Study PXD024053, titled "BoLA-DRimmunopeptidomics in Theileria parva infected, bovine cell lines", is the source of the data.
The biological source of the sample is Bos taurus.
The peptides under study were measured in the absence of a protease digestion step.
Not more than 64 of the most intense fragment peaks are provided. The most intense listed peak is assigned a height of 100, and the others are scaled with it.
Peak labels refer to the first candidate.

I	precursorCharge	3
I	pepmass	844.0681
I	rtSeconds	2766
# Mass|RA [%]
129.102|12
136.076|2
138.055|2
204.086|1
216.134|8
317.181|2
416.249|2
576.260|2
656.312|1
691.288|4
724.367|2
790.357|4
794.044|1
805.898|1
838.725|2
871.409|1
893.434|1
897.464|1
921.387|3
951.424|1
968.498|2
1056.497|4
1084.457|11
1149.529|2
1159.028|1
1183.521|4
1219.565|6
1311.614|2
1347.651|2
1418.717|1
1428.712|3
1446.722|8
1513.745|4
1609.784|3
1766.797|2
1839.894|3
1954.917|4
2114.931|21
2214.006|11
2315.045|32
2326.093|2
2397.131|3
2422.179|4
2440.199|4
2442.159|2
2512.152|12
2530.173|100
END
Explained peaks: 136.076: imm Y | 216.134: b2 | 317.181: b3 | 416.249: b4 | 576.260: y5 | 656.312: y11(2+) | 691.288: y6 | 790.357: y7 | 893.434: b8 | 921.387: y8 | 1056.497: b9 | 1084.457: y9 | 1183.521: y10 | 1219.565: b10 | 1311.614: y11 | 1347.651: b11 | 1428.712: b12-H2O | 1446.722: b12 | 1609.784: b13 | 1766.797: y14 | 1839.894: b15 | 1954.917: b16 | 2114.931: y17 | 2214.006: y18 | 2315.045: y19 | 2326.093: b19 | 2397.131: b20 | 2530.173: parent
Putative peptide: SKTVGQYEYYKVYMVDKDQAD (99%)
PTMs: none; Formula: C113H168N26O38S; Precursor error: +3.6 ppm; Bonds covered: 15 of 20; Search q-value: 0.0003; Order not fixed by the main ion series: S1-K2, G5-Y7, K17-Q19